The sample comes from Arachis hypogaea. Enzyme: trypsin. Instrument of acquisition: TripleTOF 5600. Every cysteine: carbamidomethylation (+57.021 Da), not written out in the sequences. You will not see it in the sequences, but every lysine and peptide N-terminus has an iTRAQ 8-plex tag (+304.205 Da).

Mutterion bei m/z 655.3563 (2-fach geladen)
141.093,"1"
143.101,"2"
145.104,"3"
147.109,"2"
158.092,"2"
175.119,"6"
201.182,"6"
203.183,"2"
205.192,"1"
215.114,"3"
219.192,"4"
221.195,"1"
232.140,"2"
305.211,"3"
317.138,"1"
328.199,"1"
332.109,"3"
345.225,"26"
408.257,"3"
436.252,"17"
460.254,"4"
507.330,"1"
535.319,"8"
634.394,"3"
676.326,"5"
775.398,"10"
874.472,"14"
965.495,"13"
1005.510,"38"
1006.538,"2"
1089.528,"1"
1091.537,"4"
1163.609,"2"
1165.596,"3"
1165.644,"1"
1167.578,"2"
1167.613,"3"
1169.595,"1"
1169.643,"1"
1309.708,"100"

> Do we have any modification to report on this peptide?
No, nothing to report.

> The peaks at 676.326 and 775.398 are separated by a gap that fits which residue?
The gap equals 99.072 and corresponds to valine (V), which has a residue mass of 99.068.

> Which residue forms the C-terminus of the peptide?
That is arginine (R).

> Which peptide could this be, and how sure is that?
MVVSEDIGR
Confidence: very high

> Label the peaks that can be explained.
158.09 y1-17
175.12 y1
215.11 y2-17
232.14 y2
305.21 tag ion
328.20 y3-17
332.11 internal SED
345.23 y3
408.26 a1
436.25 b1
460.25 y4
507.33 a2
535.32 b2
634.39 b3
676.33 y6
775.40 y7
874.47 y8
965.50 b6
1309.71 prec

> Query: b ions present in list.
b1, b2, b3 and b6.